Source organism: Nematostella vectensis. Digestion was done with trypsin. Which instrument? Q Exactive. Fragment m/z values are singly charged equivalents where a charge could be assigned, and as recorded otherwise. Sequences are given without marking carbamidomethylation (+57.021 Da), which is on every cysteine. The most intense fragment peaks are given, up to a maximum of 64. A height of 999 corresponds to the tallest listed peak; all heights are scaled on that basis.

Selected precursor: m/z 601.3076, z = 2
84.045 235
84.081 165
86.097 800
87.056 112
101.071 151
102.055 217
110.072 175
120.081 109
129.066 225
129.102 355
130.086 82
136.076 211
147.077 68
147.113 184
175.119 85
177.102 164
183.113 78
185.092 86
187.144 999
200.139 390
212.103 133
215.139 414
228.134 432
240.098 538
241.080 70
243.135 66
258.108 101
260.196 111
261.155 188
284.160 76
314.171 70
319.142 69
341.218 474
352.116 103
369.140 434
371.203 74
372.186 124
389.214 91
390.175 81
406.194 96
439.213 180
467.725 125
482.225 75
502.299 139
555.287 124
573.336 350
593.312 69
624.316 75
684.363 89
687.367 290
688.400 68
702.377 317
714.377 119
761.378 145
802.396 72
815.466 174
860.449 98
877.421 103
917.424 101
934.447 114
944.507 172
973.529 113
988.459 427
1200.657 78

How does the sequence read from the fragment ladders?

Precursor neutral mass is 1200.601 Da (m/z 601.3076, charge state 2+).

Reading the y ions from the C-terminus, with water plus a proton (19.018) as the start:
y1 147.113: +128.095 = K
y2 261.155: +114.042 = N
y3 389.214: +128.059 = Q
y4 502.299: +113.085 = L/I
y5 573.336: +71.037 = A
y6 702.377: +129.041 = E
y7 815.466: +113.089 = L/I
y8 944.507: +129.041 = E
How far from the last y ion to MH+? 257.10 = perhaps A + W, or C(+57.02) + P, or E + Q (order unknown)

What the steps support is [gap 257.10]ELEALQNK; they leave the rest open. Mass does not tell L from I, so L stands for either.

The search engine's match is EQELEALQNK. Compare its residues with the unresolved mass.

- EQ: calculated 257.101, observed 257.10
Total: 1200.599 Da calculated, 1200.601 Da from the precursor.

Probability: 99%
Ion assignments: 86.097: imm. L/I, 240.098: b2-H2O, 369.140: b3-H2O, 129.102: y1-H2O, 573.336: y5, 702.377: y6, 84.045: imm. E-H2O, 102.055: a1, 261.155: y2, 147.113: y1, 815.466: y7, 944.507: y8, 84.081: imm. K-NH3, 101.071: imm. Q, 502.299: y4, 372.186: y3-NH3, 87.056: imm. N, 258.108: b2, 389.214: y3, 684.363: y6-H2O, 130.086: y1-NH3, 482.225: b4-H2O, 371.203: y3-H2O, 314.171: internal-LEA, 241.080: b2-NH3